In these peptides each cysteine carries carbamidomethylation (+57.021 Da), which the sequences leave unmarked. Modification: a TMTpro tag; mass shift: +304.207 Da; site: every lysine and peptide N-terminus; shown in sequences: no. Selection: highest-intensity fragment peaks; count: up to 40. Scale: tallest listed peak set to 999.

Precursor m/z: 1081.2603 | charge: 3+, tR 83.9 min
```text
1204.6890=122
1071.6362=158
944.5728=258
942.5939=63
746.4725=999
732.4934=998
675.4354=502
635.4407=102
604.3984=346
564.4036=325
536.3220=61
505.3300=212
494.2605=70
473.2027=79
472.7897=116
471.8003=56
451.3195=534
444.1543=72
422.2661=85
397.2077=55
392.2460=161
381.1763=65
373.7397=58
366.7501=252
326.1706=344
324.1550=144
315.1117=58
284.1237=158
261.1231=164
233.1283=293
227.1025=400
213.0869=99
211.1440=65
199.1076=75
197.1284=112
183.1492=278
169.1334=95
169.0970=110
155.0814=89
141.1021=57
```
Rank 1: SLVAAPVEIAECGPEPIPYPDPALK
Assignment confidence: high
Mods: only the fixed ones
Monoisotopic mass: 3240.7601 Da
Mass error: -0.3 ppm
Protein match: Neurobeachin (Nbea, A0A8I6AP41)
Precursor neutral mass: 3240.759 Da
Explained peaks: 746.47 b5, 732.49 y4, 451.32 y1, 675.44 b4, 227.10 int(PE), 604.40 b3, 326.17 int(PVE), 564.40 y2, 233.13 int(PY-28), 183.15 int(PI-28), 944.57 y6, 366.75 y4^2+, 505.33 b2, 261.12 int(PY), 392.25 b1, 284.12 int(GPE), 1071.64 b8, 324.16 int(PEP), 1204.69 y8, 472.79 y6^2+, 197.13 int(PV), 169.10 int(AP), 635.44 y3, 213.09 int(PD), 169.13 int(PV-28), 155.08 int(GP), 473.20 int(PYPD), 199.11 int(PE-28), 444.15 int(ECGP), 494.26 int(PDPAL), 211.14 int(PI), 381.18 int(GPEP), 942.59 b7, 315.11 int(CGP), 141.10 int(AP-28), 397.21 int(APVE)

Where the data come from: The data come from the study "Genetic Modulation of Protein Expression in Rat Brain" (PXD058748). The analysed material came from Rattus norvegicus. The sample was digested using trypsin. Spectra from Orbitrap Fusion, fragmentation method HCD.